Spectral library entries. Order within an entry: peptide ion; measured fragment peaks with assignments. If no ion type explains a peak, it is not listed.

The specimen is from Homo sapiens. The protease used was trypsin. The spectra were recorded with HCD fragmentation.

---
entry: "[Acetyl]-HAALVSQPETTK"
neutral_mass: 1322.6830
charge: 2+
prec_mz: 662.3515
mzs: [101.071, 110.072, 129.102, 130.087, 143.082, 147.113, 152.082, 180.077, 199.108, 226.119, 227.102, 248.161, 251.114, 256.165, 294.155, 322.151, 328.150, 349.209, 435.236, 534.301, 557.294, 575.303, 686.331, 790.393, 1002.538, 1073.586, 1144.612]
intensities: [7.4, 44.4, 53.3, 17.3, 15.3, 27.9, 64.8, 100.0, 7.2, 5.7, 10.2, 9.3, 73.6, 6.4, 6.0, 60.1, 7.0, 10.5, 23.1, 6.3, 3.6, 43.3, 7.5, 22.5, 12.2, 12.8, 15.8]
assignment: ["Imm-Q", "Imm-H", "y1-H2O+", "y1-NH3+", "int. AA", "y1+", "a1+", "b1+", "int. PE-CO", "int. QP", "int. PE", "y2+", "b2+", "int. AAL", "a3+", "b3+", "int. PET", "y3+", "b4+", "b5+", "y5-H2O+", "y5+", "y6-NH3+", "y7+", "y9+", "y10+", "y11+"]
Reliability: confident, 99%

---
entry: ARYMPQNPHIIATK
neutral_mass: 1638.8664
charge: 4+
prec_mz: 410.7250
mzs: [110.072, 129.103, 130.087, 136.076, 147.113, 198.124, 211.120, 223.155, 226.119, 228.146, 235.119, 248.161, 251.151, 319.199, 340.162, 341.717, 348.205, 363.215, 373.548, 374.182, 390.244, 391.209, 432.282, 494.256, 502.290, 502.782, 522.251, 532.324, 545.370, 559.819, 633.374, 682.423, 687.364, 779.479, 893.518]
intensities: [11.1, 22.2, 15.1, 19.2, 17.5, 6.2, 48.1, 5.4, 35.4, 57.7, 14.3, 16.8, 10.1, 20.9, 13.6, 33.0, 5.9, 22.6, 6.0, 5.2, 22.9, 100.0, 20.3, 31.6, 5.8, 12.3, 68.4, 6.2, 20.3, 15.5, 4.7, 11.7, 5.7, 17.4, 10.5]
assignment: ["Imm-H", "y1-H2O+", "y1-NH3+", "Imm-Y", "y1+", "int. PQ-CO", "b2-NH3+", "int. HI-CO", "int. PQ", "b2+", "int. PH", "y2+", "int. HI", "y3+", "int. PQN", "y6++", "int. PHI", "a3+", "y10+++", "b6++", "y7++", "b3+", "y4+", "a4+", "y9-H2O++", "y9-NH3++", "b4+", "int. PHIIA", "y5+", "y10++", "int. PHIIAT", "y6+", "int. PQNPHI", "y7+", "y8+"]
Reliability: confident, 99%

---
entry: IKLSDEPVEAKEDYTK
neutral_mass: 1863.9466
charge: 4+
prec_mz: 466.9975
mzs: [102.056, 129.103, 130.087, 136.076, 147.113, 169.134, 242.187, 248.161, 326.173, 329.181, 393.869, 411.224, 427.718, 444.246, 483.234, 492.241, 526.252, 541.776, 557.333, 590.299, 686.373, 854.430, 983.468]
intensities: [29.5, 100.0, 16.1, 10.9, 21.5, 42.9, 14.6, 14.2, 9.3, 9.8, 36.0, 10.3, 13.8, 11.8, 37.8, 11.5, 9.7, 28.3, 19.3, 55.9, 20.6, 18.5, 22.4]
assignment: ["Imm-E", "y1-H2O+", "y1-NH3+", "Imm-Y", "y1+", "b3-H2O++", "b2+", "y2+", "int. EPV", "int. EAK", "y10+++", "y3+", "y7++", "int. KLSD", "y8-H2O++", "y8++", "y4+", "y9++", "b5+", "y10++", "b6+", "y7+", "y8+"]
Reliability: confident, 99%